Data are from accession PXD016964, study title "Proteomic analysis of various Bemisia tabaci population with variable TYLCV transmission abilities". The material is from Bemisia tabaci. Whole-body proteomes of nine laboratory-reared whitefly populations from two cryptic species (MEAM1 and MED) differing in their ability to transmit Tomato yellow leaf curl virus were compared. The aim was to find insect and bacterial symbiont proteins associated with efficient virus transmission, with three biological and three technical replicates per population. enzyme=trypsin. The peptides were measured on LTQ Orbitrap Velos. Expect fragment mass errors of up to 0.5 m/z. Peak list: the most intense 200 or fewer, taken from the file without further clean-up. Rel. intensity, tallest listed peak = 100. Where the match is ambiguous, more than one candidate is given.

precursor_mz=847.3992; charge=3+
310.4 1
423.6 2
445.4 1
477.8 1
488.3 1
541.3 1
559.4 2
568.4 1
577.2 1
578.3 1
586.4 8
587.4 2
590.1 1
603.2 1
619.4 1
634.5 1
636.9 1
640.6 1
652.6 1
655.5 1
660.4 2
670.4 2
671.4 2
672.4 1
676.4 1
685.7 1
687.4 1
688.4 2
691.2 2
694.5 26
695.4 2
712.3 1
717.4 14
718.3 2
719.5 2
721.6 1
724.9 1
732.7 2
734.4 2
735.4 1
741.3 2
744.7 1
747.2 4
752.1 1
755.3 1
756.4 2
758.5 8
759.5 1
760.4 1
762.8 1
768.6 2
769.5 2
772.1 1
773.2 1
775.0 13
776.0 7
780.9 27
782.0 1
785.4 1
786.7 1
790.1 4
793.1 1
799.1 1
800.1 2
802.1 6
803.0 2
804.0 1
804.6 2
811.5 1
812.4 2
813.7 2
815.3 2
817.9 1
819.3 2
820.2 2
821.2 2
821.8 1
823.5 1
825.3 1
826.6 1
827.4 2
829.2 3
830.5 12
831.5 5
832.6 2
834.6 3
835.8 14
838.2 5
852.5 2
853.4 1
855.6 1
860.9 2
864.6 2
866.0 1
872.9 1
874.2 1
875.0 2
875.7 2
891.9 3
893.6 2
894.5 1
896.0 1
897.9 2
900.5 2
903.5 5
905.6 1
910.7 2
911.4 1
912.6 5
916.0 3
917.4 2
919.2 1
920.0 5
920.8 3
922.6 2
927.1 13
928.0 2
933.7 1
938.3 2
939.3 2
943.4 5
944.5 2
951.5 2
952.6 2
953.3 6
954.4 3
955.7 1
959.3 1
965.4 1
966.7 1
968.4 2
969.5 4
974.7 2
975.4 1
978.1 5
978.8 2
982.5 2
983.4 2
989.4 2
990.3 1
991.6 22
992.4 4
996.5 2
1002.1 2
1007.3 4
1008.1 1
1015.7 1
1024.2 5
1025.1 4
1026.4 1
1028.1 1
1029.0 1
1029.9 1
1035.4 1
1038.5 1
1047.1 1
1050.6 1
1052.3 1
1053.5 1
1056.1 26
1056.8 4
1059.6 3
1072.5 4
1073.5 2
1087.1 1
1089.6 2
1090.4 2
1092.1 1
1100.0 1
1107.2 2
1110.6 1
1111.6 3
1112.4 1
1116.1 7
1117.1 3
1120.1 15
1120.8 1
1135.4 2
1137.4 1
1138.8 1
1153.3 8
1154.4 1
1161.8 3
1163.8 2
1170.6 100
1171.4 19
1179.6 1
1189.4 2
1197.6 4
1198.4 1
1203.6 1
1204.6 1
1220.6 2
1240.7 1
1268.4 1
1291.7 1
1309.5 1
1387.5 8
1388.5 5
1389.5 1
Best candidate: TVTQEEC[Methylthio]TSKPSMELLMYLYK
Probability correct: 0.99
Modified residues: methylthio (MMTS) blocking on C7 | Calculated monoisotopic mass: 2539.1718 Da | Bonds covered: 16 of 20 | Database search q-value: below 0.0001 | Source protein: Adipokinetic hormone (BEMITA_LOCUS4624, A0A9P0A376) | Protein positions: 83-103 | Protein's organism: Bemisia tabaci | Precursor neutral mass: 2539.176 Da
Assignments:
- 1170.6: y19^2
- 780.9: y19^3
- 1056.1: y17^2
- 694.5: y11^2
- 991.6: y16^2
- 1120.1: y18^2
- 717.4: y5
- 927.1: y15^2
- 830.5: y6
- 1387.5: y11
- 1153.3: b10
- 758.5: y12^2
- 586.4: y4
- 1116.1: b19^2
- 802.1: y13^2
- 1388.5: y11 13C
- 943.4: y7
- 978.1: b17^2
- 912.6: b16^2
- 831.5: y6 13C
- 1072.5: y8
- 1197.6: b20^2
- 1007.3: b9-H2O
- 1059.6: b18^2
- 938.3: b8
- 819.3: b7-H2O
- 559.4: b5
- 587.4: y4 13C
- 939.3: b8 13C
- 1073.5: y8 13C
- 718.3: y5 13C
- 944.5: y7 13C
- 1154.4: b10 13C
- 1008.1: b9-H2O 13C